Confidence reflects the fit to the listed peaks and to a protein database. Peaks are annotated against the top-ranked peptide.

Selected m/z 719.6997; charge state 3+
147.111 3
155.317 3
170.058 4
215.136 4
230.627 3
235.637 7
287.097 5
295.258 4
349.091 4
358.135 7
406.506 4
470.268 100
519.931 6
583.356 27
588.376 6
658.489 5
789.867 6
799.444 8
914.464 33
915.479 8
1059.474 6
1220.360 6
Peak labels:
470.268	y4
235.637	y4^2+
583.356	y5 +L
799.444	y7 +CI
914.464	y8 +D
287.097	b3 +DGN
358.135	b4 +A
1059.474	b11
215.136	internal TL
Proposed sequence: DGNASGTTLLEALDCILPPTR (confidence 90%)
Molecular formula: C91H153N25O33S
Calculated mass: 2156.0783 Da
Precursor error: -0.5 ppm
Measured neutral mass: 2156.077 Da
Residues the ladder does not order: D1-N3, S5-E11, A12-L13, C15-I16, P18-R21

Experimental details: The analysed material came from Homo sapiens. Sample details: strain: LS174T; material: colon epithelial cell line. The proteins underwent trypsin digestion. Instrument = Q Exactive. Fragment peaks have been charge-reduced to 1+ wherever their charge could be determined.